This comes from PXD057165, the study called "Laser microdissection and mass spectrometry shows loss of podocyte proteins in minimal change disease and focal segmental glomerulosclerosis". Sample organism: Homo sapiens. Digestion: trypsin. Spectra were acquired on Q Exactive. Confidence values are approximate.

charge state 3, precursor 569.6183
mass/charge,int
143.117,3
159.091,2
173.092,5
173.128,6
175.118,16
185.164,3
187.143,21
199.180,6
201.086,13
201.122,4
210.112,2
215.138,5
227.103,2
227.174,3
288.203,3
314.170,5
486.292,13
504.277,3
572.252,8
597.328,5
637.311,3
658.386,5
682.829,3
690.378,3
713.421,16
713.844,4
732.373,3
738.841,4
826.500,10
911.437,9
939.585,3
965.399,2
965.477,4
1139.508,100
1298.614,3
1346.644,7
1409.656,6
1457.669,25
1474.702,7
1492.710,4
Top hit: unidentified